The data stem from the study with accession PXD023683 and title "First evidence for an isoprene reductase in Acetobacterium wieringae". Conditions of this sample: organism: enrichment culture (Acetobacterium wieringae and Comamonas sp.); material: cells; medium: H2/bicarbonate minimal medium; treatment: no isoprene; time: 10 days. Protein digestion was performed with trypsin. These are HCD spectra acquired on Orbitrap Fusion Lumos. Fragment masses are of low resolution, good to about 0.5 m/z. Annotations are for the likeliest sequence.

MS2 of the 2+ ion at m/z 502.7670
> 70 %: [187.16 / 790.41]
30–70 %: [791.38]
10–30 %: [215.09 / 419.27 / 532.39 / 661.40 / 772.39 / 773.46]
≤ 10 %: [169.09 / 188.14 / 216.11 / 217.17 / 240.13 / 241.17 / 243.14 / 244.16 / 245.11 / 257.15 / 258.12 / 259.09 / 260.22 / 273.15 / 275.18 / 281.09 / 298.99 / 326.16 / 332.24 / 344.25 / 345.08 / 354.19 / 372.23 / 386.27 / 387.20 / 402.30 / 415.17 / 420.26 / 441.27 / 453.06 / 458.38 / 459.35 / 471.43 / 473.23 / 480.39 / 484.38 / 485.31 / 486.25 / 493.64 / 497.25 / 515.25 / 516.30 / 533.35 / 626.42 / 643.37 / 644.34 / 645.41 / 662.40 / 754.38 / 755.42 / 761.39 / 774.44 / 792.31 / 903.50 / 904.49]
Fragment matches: 275.18: y2 +QK, 332.24: y3 +G, 419.27: y4 +S, 532.39: y5 +L, 661.40: y6 +E, 790.41: y7 +E, 903.50: y8 +I, 215.09: b2 +TI, 344.25: b3 +E, 643.37: y6-H2O, 644.34: y6-NH3, 772.39: y7-H2O, 187.16: a2, 420.26: y4 isotope, 533.35: y5 isotope, 645.41: y6-NH3 isotope, 662.40: y6 isotope, 773.46: y7-H2O isotope, 791.38: y7 isotope, 904.49: y8 isotope
Putative peptide: TIEELSGQK, confident
PTMs: none
Formula: C42H73N11O17
Monoisotopic mass: 1003.5186 Da
Intensity explained: 82%
Bond coverage: 7 of 8
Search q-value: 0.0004
Observed mass: 1003.519 Da
Order not shown by the fragments: Q8-K9